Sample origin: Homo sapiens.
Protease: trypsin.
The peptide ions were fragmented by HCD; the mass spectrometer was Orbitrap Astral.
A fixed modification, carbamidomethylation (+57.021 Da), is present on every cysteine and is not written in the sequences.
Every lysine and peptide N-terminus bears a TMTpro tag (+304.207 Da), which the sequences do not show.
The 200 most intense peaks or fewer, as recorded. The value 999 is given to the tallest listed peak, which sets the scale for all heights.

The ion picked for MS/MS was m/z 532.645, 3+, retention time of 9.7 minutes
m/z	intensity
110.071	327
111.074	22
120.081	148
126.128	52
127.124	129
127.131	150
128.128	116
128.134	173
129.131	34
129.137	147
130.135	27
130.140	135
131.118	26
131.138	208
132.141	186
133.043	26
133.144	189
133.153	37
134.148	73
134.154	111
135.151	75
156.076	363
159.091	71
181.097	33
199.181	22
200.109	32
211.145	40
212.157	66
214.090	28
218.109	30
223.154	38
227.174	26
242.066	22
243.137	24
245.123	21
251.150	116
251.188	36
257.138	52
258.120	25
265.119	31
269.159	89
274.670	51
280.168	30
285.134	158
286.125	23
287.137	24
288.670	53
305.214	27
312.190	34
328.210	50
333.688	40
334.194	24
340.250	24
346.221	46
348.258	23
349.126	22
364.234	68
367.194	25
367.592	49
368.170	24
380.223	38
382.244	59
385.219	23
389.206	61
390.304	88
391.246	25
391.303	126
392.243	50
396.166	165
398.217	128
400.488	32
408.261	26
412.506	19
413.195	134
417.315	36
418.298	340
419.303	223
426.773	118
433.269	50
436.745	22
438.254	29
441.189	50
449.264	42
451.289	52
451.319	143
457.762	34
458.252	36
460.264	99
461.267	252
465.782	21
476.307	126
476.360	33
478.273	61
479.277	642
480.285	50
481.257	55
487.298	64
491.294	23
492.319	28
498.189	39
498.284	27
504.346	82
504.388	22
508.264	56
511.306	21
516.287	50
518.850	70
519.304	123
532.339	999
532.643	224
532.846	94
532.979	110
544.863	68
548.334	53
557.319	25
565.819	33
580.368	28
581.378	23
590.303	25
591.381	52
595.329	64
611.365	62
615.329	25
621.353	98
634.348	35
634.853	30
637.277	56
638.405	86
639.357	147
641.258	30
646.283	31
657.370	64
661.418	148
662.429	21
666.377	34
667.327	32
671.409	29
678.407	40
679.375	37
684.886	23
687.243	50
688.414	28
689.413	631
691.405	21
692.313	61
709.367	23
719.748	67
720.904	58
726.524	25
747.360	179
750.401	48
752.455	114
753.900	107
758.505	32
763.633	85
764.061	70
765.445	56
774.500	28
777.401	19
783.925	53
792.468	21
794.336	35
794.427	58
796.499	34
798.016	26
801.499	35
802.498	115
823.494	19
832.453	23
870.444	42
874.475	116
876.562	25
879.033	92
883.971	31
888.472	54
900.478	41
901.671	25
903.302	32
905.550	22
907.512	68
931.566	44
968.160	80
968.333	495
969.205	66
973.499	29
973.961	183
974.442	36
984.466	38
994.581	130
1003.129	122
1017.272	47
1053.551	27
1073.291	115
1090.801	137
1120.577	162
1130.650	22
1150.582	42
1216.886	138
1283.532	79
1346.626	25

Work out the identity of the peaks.
y1 +H: 156.076
y2 +L: 269.159
y3 +L: 382.244
y4 +H: 519.304
y5 +F: 666.377
y5^2: 333.688
y6 +Q: 794.427
y7 +I: 907.512
b1 +S: 392.243
b2 +S: 479.277
b4 +PL: 689.413
b5 +I: 802.498
y2-18: 251.150
y3-18: 364.234
y6-17: 777.401
y6-17^2: 389.206
b2-18: 461.267
b4-18: 671.409
a2: 451.289
a3: 548.334
a4: 661.418
a5: 774.500
prec^3: 532.643
internal FHL: 398.217
imm H: 110.071
imm F: 120.081
tag ion: 305.214
reporter ion: 126.128
reporter ion: 127.124
reporter ion: 127.131
reporter ion: 128.128
reporter ion: 128.134
reporter ion: 129.131
reporter ion: 129.137
reporter ion: 130.135
reporter ion: 130.140
reporter ion: 131.138
reporter ion: 132.141
reporter ion: 133.144
reporter ion: 133.153
reporter ion: 134.148
reporter ion: 134.154
reporter ion: 135.151
imm H 13C: 111.074
b2 13C: 480.285
prec^3 13C: 532.979

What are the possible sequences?
1. SSPLIQFHLLH (confidence 99%)

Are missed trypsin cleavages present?
Missed sites: 0.

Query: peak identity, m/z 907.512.
Assignment for m/z 907.512: y7, i.e. the last 7 residues (IQFHLLH), charge 1+.